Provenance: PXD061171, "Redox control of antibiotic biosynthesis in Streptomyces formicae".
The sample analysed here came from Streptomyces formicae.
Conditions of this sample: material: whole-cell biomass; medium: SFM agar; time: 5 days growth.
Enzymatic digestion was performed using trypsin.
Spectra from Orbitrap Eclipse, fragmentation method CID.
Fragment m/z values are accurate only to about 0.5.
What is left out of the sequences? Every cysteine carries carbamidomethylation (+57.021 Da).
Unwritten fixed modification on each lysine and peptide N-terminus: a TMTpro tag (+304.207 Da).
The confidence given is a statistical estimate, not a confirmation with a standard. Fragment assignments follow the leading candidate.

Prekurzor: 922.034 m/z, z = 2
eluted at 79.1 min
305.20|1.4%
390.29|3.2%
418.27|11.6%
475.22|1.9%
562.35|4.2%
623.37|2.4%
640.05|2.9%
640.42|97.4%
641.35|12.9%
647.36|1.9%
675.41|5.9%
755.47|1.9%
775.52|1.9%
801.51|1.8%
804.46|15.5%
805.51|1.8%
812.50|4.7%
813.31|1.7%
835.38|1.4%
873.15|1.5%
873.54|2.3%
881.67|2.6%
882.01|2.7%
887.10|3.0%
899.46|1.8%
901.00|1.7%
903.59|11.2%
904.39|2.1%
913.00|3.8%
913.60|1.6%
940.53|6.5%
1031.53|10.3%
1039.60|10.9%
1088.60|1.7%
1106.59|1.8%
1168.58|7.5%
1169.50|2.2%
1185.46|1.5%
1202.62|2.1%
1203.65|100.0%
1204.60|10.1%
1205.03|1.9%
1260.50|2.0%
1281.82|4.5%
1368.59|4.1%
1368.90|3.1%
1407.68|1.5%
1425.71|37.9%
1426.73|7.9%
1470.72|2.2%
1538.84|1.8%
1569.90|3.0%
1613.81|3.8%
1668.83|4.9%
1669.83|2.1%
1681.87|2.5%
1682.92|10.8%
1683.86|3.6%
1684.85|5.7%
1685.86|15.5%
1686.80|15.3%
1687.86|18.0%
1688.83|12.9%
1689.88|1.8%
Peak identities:
1203.65	b9
640.42	y6
1425.71	y14
804.46	b5
418.27	b1
903.59	b6
1039.60	y10
1031.53	b7
1204.60	b9 M+1
1426.73	y14 M+1
1168.58	y11
940.53	y9
675.41	b4
1668.83	b14
812.50	y8
1281.82	y12
562.35	b3
1368.59	y13
913.00	parent-H2O 2+
390.29	a1
1569.90	b13
623.37	y6-NH3
1470.72	b12
1169.50	y11 M+1
1669.83	b14 M+1
904.39	b6 M+1
805.51	b5 M+1
1088.60	b8
813.31	y8 M+1
Top candidate: IGSLEVQGDGPLVVR
Est. probability: 99%
Modifications: only the fixed ones; Calculated mass: 1842.0536 Da; Explained intensity: 72%; Backbone bonds with an ion: 12 of 14; From protein: Ribosome hibernation promoting factor (hpf, A0A291Q904); Neutral mass: 1842.053 Da